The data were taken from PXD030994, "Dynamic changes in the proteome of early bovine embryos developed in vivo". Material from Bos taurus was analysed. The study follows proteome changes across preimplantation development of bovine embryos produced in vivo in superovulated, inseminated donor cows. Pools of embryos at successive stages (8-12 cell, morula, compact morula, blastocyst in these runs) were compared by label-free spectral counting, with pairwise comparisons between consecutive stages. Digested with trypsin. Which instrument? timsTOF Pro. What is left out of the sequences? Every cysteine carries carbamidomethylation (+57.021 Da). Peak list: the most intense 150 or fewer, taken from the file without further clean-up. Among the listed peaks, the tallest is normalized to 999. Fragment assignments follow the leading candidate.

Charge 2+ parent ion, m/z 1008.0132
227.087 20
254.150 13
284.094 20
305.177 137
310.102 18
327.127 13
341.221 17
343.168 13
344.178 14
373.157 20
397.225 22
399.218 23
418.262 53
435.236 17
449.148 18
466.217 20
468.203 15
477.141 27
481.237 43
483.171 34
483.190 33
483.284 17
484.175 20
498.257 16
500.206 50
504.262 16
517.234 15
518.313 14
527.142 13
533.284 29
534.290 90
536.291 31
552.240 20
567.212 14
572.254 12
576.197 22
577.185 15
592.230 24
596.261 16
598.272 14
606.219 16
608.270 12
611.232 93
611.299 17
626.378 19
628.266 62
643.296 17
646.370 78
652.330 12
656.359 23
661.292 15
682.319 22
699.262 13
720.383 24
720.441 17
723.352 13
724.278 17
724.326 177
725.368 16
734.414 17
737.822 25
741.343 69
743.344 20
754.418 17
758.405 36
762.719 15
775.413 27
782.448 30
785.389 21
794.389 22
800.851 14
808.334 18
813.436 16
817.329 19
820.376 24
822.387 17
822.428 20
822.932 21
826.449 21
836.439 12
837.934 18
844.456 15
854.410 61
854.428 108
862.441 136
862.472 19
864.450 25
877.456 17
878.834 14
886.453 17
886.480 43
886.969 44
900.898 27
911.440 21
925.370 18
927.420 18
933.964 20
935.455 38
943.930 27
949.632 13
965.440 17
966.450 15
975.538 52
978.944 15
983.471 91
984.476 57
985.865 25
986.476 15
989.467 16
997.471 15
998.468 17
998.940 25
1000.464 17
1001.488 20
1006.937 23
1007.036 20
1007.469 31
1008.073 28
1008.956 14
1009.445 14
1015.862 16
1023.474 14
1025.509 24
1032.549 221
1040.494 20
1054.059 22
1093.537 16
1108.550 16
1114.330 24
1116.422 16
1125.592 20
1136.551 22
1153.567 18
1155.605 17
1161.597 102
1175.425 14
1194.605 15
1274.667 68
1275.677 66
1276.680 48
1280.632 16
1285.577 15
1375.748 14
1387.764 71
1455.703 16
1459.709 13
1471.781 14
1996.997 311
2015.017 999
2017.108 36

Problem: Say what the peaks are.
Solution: y3 +GTK = 305.18 | y4 +I = 418.26 | y5 +D = 533.28 | y6 +L = 646.37 | y7 +E = 775.41 | y8 +S = 862.44 | y9 +I = 975.54 | y10 +G = 1032.55 | y11 +E = 1161.60 | y12 +L = 1274.67 | y13 +L = 1387.76 | y14++ +Q = 758.41 | y15++ +Q = 822.43 | y16++ +Q = 886.48 | b4 = 500.21 | b5 +Q = 628.27 | b6 +L = 741.34 | b7 +L = 854.43 | b8 +E = 983.47 | b9 +G = 1040.49 | b10 +I = 1153.57 | y15-H2O++ = 813.44 | y16-H2O++ = 877.46 | y17-NH3++ = 935.46 | b4-NH3 = 483.19 | b5-NH3 = 611.23 | b6-NH3 = 724.33 | b9-NH3 = 1023.47 | b10-NH3 = 1136.55 | precursor = 2015.02 | int. LDIG = 399.22 | y15++ 13C = 822.93 | b8 13C = 984.48 | y12 13C = 1275.68 | y12 13C2 = 1276.68

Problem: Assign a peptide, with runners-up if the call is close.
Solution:
#1 QDQQQLLEGISELDIGTK (secure)